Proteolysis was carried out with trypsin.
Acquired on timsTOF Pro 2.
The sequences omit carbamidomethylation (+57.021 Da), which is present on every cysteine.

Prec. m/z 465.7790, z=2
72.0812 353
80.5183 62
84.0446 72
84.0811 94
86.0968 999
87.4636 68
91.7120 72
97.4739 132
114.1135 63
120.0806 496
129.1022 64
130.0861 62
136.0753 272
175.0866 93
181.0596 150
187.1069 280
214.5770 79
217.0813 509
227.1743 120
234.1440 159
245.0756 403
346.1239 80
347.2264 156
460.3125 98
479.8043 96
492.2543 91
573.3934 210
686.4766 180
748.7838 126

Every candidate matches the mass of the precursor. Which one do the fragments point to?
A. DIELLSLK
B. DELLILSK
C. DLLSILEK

Option B, DELLILSK.

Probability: 99%
Identified fragments: 84.0446 immonium E-H2O, 84.0811 immonium K-NH3, 86.0968 immonium L/I, 129.1022 y1-H2O, 130.0861 y1-NH3, 217.0813 a2, 227.1743 int LL, 234.1440 y2, 245.0756 b2, 347.2264 y3, 460.3125 y4, 573.3934 y5, 686.4766 y6